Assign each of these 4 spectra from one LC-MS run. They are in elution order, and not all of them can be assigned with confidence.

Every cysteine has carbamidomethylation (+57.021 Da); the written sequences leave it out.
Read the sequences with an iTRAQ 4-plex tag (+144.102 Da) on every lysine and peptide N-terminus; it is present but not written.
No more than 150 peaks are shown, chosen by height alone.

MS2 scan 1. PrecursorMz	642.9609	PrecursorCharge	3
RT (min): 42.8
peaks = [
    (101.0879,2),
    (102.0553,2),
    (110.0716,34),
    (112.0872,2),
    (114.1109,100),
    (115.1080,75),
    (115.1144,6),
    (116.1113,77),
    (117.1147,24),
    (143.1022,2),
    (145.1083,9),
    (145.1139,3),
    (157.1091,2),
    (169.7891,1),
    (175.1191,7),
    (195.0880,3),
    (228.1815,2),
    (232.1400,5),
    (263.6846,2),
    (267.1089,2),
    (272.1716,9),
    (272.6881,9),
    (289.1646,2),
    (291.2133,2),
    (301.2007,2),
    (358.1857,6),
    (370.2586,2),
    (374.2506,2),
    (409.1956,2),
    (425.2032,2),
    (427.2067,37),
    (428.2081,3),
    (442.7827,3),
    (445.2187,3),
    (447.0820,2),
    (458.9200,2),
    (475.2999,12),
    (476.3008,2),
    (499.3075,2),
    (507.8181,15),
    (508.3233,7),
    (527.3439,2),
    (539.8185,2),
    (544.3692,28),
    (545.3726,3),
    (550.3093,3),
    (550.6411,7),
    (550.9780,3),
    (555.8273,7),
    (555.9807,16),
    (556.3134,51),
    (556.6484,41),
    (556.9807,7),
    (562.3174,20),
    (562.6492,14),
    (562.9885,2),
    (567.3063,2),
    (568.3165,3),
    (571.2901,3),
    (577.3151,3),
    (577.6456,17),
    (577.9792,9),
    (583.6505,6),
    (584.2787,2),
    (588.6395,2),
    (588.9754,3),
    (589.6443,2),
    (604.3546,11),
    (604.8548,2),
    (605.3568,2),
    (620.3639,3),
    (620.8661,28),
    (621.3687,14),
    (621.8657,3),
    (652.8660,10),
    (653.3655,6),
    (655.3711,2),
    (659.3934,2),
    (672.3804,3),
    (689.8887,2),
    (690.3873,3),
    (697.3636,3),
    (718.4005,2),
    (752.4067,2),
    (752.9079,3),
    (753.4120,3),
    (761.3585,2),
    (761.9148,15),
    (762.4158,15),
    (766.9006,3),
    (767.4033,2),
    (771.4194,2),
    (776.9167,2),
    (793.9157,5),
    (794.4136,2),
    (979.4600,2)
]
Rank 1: SGS[+79.9663]S[+79.9663]PEM[+15.9949]KDKPR
Probability correct: 98%
Other candidates: nothing close
Annotation:
102.06 → E immonium
112.09 → R-NH3 immonium
114.11 → reporter
115.11 → reporter
115.11 → reporter
116.11 → reporter
117.11 → reporter
145.11 → whole tag
157.11 → y1-H2O
175.12 → y1
232.14 → b1
272.17 → y2
272.69 → y3 2+
289.16 → b2
358.19 → b3-H3PO4
507.82 → y6-CH4SO 2+
508.32 → y6-CH4SO 2+ isotope
527.34 → y3-NH3
539.82 → y6 2+
544.37 → y3
545.37 → y3 isotope
620.87 → y8-CH4SO 2+
621.37 → y8-CH4SO 2+ isotope
621.87 → y8-CH4SO 2+ 2nd isotope
652.87 → y8 2+
653.37 → y8 2+ isotope
659.39 → y4

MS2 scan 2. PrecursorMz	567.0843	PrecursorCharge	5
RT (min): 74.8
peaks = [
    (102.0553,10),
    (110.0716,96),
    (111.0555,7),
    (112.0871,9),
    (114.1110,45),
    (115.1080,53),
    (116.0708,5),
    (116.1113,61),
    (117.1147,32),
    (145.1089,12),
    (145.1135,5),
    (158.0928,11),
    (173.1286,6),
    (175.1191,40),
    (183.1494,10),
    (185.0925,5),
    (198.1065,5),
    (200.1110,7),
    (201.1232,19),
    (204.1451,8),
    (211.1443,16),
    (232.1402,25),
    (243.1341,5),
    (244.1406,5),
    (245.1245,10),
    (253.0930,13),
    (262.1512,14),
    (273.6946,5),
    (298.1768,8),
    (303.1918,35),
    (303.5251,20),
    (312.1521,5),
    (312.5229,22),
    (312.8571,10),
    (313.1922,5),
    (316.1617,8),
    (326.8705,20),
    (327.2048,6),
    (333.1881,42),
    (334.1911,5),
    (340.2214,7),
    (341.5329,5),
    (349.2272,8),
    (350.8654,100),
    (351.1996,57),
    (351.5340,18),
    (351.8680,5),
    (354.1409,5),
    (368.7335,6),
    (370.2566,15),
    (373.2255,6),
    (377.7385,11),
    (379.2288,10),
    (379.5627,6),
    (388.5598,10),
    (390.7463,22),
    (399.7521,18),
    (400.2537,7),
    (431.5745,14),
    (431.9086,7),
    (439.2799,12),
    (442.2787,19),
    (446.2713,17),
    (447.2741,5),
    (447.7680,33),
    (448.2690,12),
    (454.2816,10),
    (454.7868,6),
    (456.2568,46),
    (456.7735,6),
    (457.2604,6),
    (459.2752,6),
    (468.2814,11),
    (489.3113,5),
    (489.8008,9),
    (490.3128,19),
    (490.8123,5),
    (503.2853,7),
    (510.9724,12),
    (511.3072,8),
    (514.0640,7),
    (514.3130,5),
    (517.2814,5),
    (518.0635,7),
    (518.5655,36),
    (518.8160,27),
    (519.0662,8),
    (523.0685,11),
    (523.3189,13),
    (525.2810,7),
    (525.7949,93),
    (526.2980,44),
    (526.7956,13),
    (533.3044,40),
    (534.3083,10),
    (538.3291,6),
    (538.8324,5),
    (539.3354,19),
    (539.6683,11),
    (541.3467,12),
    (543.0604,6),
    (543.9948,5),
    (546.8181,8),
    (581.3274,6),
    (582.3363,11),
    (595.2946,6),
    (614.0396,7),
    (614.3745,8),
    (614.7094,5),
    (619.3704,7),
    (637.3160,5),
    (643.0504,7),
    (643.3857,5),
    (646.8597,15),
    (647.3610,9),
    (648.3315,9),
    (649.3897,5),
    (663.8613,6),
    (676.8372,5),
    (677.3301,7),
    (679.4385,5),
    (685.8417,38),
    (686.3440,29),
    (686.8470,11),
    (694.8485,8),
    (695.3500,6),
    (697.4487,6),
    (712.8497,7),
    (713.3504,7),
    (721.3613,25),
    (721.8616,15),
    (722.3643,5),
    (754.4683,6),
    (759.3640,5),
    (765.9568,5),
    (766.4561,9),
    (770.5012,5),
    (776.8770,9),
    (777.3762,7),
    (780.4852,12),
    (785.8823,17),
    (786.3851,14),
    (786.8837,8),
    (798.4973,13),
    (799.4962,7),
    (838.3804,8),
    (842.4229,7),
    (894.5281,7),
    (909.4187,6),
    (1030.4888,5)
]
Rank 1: RPVVTTHDLEAPSRANS[+79.9663]QDSLASR
Probability correct: 70%
Other candidates: RPVVTTHDLEAPS[+79.9663]RANSQDSLASR (25%)
Localization is not certain.
Annotation, taking the likeliest candidate:
102.06 → E immonium
110.07 → H immonium
112.09 → R-NH3 immonium
114.11 → reporter
115.11 → reporter
116.11 → reporter
117.11 → reporter
145.11 → whole tag
158.09 → y1-NH3
173.13 → int. VT-CO
175.12 → y1
185.09 → int. PS
201.12 → int. VT
243.13 → int. LE
244.14 → y2-H2O
245.12 → y2-NH3
253.09 → int. HD
262.15 → y2
312.52 → b7 3+
312.86 → b7 3+ isotope
313.19 → b7 3+ 2nd isotope
316.16 → y3-NH3
333.19 → y3
334.19 → y3 isotope
340.22 → b5-H2O 2+
349.23 → b5 2+
350.87 → b8 3+
351.20 → b8 3+ isotope
351.53 → b8 3+ 2nd isotope
351.87 → b8 3+ 3rd isotope
354.14 → int. THD
388.56 → b9 3+
390.75 → b6-H2O 2+
399.75 → b6 2+
400.25 → b6 2+ isotope
431.57 → b10 3+
431.91 → b10 3+ isotope
446.27 → y4
447.27 → y4 isotope
459.28 → b7-H2O 2+
468.28 → b7 2+
517.28 → b8-NH3 2+
525.79 → b8 2+
526.30 → b8 2+ isotope
526.80 → b8 2+ 2nd isotope
533.30 → y5
534.31 → y5 isotope
582.34 → b9 2+
637.32 → y12-H3PO4 2+
646.86 → b10 2+
647.36 → b10 2+ isotope
648.33 → y6
679.44 → b5-H2O
685.84 → y13-H3PO4 2+
686.34 → y13-H3PO4 2+ isotope
686.85 → y13-H3PO4 2+ 2nd isotope
697.45 → b5
721.36 → y14-H3PO4 2+
721.86 → y14-H3PO4 2+ isotope
722.36 → y14-H3PO4 2+ 2nd isotope
759.36 → y7-NH3
770.50 → a6
780.49 → b6-H2O
785.88 → y15-H3PO4 2+
786.39 → y15-H3PO4 2+ isotope
786.88 → y15-H3PO4 2+ 2nd isotope
798.50 → b6
799.50 → b6 isotope
842.42 → y16-H3PO4 2+
1030.49 → y10-H3PO4

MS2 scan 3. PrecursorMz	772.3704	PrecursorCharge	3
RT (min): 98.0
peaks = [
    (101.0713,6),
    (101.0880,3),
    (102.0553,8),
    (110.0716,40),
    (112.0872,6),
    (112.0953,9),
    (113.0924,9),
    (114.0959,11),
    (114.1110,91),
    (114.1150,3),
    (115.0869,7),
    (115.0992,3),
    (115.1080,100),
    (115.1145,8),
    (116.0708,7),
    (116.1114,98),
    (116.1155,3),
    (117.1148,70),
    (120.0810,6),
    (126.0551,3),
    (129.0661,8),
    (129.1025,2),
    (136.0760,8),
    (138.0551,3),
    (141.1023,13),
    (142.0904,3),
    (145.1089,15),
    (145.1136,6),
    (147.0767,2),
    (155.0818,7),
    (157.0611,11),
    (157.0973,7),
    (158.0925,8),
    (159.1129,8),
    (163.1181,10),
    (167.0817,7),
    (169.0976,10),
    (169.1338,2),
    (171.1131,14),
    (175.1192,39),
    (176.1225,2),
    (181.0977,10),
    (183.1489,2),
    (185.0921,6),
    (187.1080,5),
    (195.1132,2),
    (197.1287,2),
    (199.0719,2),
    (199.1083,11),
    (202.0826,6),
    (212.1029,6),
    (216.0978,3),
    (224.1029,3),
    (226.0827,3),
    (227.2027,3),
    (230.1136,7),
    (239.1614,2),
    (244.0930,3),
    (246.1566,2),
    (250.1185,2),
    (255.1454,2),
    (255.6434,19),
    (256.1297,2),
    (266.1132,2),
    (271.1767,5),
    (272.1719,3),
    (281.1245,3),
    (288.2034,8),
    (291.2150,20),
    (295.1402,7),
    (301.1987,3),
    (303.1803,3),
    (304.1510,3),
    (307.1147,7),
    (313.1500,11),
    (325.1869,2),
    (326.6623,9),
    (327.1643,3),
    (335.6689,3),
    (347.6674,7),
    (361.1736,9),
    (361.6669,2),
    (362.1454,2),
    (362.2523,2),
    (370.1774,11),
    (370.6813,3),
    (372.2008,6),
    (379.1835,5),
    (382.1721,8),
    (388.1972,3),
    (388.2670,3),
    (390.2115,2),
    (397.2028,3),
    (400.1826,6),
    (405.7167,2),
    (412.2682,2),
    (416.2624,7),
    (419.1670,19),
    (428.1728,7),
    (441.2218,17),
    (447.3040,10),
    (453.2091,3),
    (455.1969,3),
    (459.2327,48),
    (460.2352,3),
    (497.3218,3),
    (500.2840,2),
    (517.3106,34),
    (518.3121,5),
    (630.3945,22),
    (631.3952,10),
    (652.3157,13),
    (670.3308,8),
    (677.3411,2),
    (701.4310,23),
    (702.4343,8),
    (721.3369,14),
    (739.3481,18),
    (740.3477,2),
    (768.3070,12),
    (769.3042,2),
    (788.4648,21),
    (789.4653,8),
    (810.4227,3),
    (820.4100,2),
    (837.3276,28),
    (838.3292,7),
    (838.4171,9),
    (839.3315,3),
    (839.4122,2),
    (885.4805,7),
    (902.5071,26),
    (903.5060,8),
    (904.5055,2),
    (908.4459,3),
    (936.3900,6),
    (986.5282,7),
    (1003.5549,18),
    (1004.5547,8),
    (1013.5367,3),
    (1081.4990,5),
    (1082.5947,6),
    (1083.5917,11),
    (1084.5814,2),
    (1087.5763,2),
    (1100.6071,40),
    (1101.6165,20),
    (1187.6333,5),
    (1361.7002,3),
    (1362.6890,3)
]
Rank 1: TGSS[+79.9663]PNSVSSSPTNSAITQLR
Probability correct: 50%
Other candidates: TGS[+79.9663]SPNSVSSSPTNSAITQLR (45%)
Localization is not certain.
Annotation, taking the likeliest candidate:
101.07 → Q immonium
112.09 → R-NH3 immonium
114.11 → reporter
114.12 → reporter
115.11 → reporter
115.11 → reporter
116.11 → reporter
116.12 → reporter
117.11 → reporter
145.11 → whole tag
157.10 → int. SP-CO
158.09 → y1-NH3
159.11 → int. SV-CO
167.08 → int. SP-H2O
169.10 → int. SV-H2O
171.11 → int. PT-CO
175.12 → y1
176.12 → y1 isotope
181.10 → int. PT-H2O
185.09 → int. SP
187.11 → int. SV
199.11 → int. PT
202.08 → int. NS
212.10 → int. PN
216.10 → int. TN
230.11 → int. TQ
246.16 → b1
271.18 → y2-NH3
288.20 → y2
295.14 → int. PTN-H2O
303.18 → b2
313.15 → int. PTN
361.17 → int. SVSS
372.20 → b3-H2O
390.21 → b3
400.18 → int. SPTN
416.26 → y3
459.23 → b4-H3PO4
460.24 → b4-H3PO4 isotope
500.28 → y4-NH3
517.31 → y4
518.31 → y4 isotope
630.39 → y5
631.40 → y5 isotope
670.33 → b6-H3PO4
701.43 → y6
702.43 → y6 isotope
768.31 → b6
769.30 → b6 isotope
788.46 → y7
789.47 → y7 isotope
837.33 → b7-H2O
838.33 → b7-H2O isotope
839.33 → b7-H2O 2nd isotope
885.48 → y8-NH3
902.51 → y8
903.51 → y8 isotope
904.51 → y8 2nd isotope
936.39 → b8-H2O
986.53 → y9-NH3
1003.55 → y9
1004.55 → y9 isotope
1082.59 → y10-H2O
1100.61 → y10
1101.62 → y10 isotope
1187.63 → y11
1361.70 → y13

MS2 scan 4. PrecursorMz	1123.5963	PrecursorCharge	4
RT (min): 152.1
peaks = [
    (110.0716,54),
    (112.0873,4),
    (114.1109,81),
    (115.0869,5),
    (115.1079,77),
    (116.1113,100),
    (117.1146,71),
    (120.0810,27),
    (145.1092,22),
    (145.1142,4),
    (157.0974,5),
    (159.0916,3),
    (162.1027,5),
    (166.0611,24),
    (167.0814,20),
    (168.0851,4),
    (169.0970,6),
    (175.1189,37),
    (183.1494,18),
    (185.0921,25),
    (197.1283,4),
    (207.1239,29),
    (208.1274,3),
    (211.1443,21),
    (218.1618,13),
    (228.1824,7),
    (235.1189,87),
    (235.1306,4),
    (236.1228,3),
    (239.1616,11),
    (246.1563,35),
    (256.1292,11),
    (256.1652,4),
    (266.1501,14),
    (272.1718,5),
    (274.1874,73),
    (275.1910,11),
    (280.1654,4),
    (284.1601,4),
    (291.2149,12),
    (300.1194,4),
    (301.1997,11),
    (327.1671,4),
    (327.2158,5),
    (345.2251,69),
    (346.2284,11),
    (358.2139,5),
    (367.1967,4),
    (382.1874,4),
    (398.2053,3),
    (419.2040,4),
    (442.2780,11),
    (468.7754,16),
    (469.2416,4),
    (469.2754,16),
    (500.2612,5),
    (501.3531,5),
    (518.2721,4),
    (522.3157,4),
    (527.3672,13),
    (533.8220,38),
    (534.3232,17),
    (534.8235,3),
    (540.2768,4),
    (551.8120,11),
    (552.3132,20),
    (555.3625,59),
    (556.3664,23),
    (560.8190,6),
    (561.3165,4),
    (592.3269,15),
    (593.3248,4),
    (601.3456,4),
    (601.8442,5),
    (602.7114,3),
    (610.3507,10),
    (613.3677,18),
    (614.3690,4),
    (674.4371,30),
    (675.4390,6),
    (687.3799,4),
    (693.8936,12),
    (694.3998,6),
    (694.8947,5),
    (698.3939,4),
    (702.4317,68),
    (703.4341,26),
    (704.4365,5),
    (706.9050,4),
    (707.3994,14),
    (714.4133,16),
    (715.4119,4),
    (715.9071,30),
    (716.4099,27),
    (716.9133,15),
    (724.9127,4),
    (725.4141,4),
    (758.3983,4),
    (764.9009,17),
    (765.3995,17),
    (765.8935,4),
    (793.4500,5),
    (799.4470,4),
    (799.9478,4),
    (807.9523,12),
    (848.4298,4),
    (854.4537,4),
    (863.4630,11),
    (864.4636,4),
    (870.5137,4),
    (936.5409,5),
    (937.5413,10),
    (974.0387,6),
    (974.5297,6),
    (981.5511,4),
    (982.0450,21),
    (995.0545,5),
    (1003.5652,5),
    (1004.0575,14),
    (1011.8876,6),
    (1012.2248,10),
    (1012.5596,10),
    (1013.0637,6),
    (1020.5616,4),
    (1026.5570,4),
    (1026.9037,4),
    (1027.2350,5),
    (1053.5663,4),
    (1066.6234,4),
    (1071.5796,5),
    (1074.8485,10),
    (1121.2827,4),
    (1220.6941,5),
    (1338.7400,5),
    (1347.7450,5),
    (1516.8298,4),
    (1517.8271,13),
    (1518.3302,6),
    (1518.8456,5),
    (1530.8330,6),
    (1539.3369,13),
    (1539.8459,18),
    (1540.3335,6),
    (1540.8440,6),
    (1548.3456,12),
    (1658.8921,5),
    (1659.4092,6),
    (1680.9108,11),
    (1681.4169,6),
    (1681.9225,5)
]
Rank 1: TVPLFPHPSVPSLS[+79.9663]PTESKPALQPSPPTS[+79.9663]PVRTPLEVR
Probability correct: 35%
Other candidates: TVPLFPHPS[+79.9663]VPSLSPTESKPALQPSPPTS[+79.9663]PVRTPLEVR (30%); TVPLFPHPSVPS[+79.9663]LSPTESKPALQPSPPTS[+79.9663]PVRTPLEVR (5%)
Localization is not certain.
Annotation, taking the likeliest candidate:
110.07 → H immonium
112.09 → R-NH3 immonium
114.11 → reporter
115.11 → reporter
116.11 → reporter
117.11 → reporter
120.08 → F immonium
145.11 → whole tag
157.10 → int. PS-CO
167.08 → int. PS-H2O
168.09 → int. PS-H2O isotope
169.10 → int. PA
175.12 → y1
183.15 → int. PL-CO
185.09 → int. PS
197.13 → int. VP
207.12 → int. PH-CO
208.13 → int. PH-CO isotope
211.14 → int. PL
218.16 → a1
235.12 → int. PH
236.12 → int. PH isotope
246.16 → b1
266.15 → int. PSV-H2O
274.19 → y2
275.19 → y2 isotope
284.16 → int. PSV
327.22 → b2-H2O
345.23 → b2
346.23 → b2 isotope
358.21 → int. PLF
382.19 → int. FPH
419.20 → int. PHPS
442.28 → b3
468.78 → b7 2+
469.28 → b7 2+ isotope
518.27 → int. PHPSV
527.37 → a4
533.82 → y9 2+
534.32 → y9 2+ isotope
534.82 → y9 2+ 2nd isotope
551.81 → b9-H2O 2+
555.36 → b4
556.37 → b4 isotope
560.82 → b9 2+
561.32 → b9 2+ isotope
592.33 → int. PLFPH
593.32 → int. PLFPH isotope
601.35 → b10-H2O 2+
601.84 → b10-H2O 2+ isotope
610.35 → b10 2+
613.37 → y5
614.37 → y5 isotope
674.44 → a5
675.44 → a5 isotope
687.38 → int. PTESK
702.43 → b5
703.43 → b5 isotope
704.44 → b5 2nd isotope
714.41 → y6
715.41 → y6 isotope
715.91 → y13-H3PO4 2+
716.41 → y13-H3PO4 2+ isotope
716.91 → y13-H3PO4 2+ 2nd isotope
764.90 → y13 2+
765.40 → y13 2+ isotope
793.45 → b14-H3PO4 2+
807.95 → y15-H3PO4 2+
848.43 → y15-NH3 2+
870.51 → y7
936.54 → b7

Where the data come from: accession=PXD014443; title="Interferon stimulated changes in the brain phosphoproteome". Sample species: Mus musculus. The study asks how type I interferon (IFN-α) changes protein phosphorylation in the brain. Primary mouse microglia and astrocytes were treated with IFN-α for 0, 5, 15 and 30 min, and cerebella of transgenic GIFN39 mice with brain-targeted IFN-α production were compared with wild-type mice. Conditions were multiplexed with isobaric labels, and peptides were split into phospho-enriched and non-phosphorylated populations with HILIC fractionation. Sample conditions: material: primary astrocytes; extract: singly phosphorylated peptides; fraction: 2. The proteins had been digested by trypsin. The instrument used was Q Exactive.